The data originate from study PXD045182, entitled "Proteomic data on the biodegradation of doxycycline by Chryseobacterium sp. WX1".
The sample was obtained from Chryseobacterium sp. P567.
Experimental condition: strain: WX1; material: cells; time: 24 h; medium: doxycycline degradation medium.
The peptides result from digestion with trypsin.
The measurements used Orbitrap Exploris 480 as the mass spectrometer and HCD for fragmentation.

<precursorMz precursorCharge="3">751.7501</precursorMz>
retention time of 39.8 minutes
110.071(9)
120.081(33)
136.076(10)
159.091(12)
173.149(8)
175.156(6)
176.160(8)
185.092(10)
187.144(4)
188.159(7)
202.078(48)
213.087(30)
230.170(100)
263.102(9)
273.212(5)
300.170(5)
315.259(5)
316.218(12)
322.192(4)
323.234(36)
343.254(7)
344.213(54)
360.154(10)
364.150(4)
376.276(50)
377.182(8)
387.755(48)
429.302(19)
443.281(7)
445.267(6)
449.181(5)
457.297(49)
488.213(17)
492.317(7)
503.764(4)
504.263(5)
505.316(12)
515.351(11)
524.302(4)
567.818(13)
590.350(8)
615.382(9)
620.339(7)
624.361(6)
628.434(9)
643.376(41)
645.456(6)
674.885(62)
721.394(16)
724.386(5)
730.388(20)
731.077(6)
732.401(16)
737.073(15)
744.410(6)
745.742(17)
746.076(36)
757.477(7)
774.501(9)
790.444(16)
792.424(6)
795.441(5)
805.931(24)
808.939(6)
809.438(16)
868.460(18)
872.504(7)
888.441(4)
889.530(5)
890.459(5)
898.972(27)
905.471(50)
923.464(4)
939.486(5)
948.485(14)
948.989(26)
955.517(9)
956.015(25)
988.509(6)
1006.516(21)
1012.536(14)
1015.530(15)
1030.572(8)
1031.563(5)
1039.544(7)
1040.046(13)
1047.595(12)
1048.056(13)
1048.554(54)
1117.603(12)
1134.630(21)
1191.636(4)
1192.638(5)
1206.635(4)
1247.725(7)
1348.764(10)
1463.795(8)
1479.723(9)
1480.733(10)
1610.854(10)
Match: [TMT6plex]-NLWFDTLSGTDELRK[TMT6plex] (99%)
Mods: a TMT 6/10/11-plex tag on the N-terminus and a TMT 6/10/11-plex tag on K15; Precursor mass error: +3.5 ppm; Matched intensity: 63%; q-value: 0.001
Labelled peaks: 120.08: imm F | 159.09: imm W | 230.17: intact tag | 263.10: int FD | 300.17: int LW | 316.22: a1 | 323.23: y3^2 | 344.21: b1 | 364.15: int FDT | 376.28: y1 | 387.76: y4^2 | 429.30: a2 | 445.27: y5^2 | 449.18: int WFD | 457.30: b2 | 515.35: y2-NH3 | 524.30: y7^2 | 567.82: y8^2 | 615.38: a3 | 624.36: y9^2 | 628.43: y3-NH3 | 643.38: b3 | 645.46: y3 | 674.89: y10^2 | 732.40: y11^2 | 745.74: precursor-H2O^3 | 746.08: precursor-NH3^3 | 757.48: y4-NH3 | 774.50: y4 | 790.44: b4 | 805.93: y12^2 | 872.50: y5-NH3 | 888.44: b5-NH3 | 889.53: y5 | 890.46: y13-NH3^2 | 898.97: y13^2 | 905.47: b5 | 939.49: b14^2 | 955.52: y14^2 | 988.51: b6-H2O | 1006.52: b6 | 1030.57: y7-NH3 | 1047.60: y7 | 1117.60: y8-NH3 | 1134.63: y8 | 1206.64: b8 | 1247.73: y9 | 1348.76: y10 | 1463.80: y11 | 1479.72: b11 | 1480.73: b11 iso1 | 1610.85: y12